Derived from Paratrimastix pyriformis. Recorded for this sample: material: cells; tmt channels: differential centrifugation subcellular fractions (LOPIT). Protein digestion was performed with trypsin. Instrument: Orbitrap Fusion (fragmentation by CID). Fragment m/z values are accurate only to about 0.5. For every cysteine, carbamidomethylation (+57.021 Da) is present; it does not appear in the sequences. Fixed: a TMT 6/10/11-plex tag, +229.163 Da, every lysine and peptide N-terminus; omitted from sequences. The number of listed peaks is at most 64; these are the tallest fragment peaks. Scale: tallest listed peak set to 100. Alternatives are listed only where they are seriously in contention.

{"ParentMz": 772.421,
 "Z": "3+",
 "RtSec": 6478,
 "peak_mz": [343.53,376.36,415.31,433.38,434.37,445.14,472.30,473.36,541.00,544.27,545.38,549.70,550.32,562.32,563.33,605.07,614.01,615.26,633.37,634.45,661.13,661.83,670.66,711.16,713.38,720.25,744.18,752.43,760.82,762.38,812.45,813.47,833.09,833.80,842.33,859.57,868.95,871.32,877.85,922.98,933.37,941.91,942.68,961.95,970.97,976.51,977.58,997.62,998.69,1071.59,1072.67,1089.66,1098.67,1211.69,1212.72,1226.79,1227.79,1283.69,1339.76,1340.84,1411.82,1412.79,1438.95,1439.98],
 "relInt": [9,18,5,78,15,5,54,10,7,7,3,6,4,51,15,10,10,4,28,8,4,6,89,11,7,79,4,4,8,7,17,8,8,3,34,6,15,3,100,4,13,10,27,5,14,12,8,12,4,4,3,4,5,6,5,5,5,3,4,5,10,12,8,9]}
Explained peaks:
- y1 +K, 376.36
- y2 +G, 433.38
- y3 +E, 562.32
- y4 +A, 633.37
- y5 +E, 762.38
- y7 +VD, 976.51
- y8 +L, 1089.66
- y12++, 752.43
- b2 +LE, 472.30
- b5 +PGS, 713.38
- b6 +V, 812.45
- b8 +GQ, 997.62
- b9 +T, 1098.67
- b10 +Q, 1226.79
- b10++, 614.01
- b11 +L, 1339.76
- b11++, 670.66
- b12 +V, 1438.95
- b12++, 720.25
- b14++ +DE, 842.33
- b15++ +A, 877.85
- b16++ +E, 941.91
- b17++ +G, 970.97
- y2-H2O, 415.31
- y3-H2O, 544.27
- y8-H2O, 1071.59
- b9-H2O++, 541.00
- b10-H2O++, 605.07
- b12-H2O++, 711.16
- b14-H2O++, 833.09
- b15-H2O++ or b15-NH3++, 868.95
- y2 M+1, 434.37
- b2 M+1, 473.36
- y3 M+1, 563.33
- y4 M+1, 634.45
- b6 M+1, 813.47
- y7 M+1, 977.58
- b8 M+1, 998.69
Peptide candidates:
#1 LEPGSVGQTQLVDEAEGK, 99%
PTMs: only the fixed ones
Backbone bonds with an ion: 13 of 17
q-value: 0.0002
From protein: cysteine--tRNA ligase (PAPYR_3991, A0ABQ8UL42)
Residues the ladder does not order: L1-E2, P3-S5, G7-Q8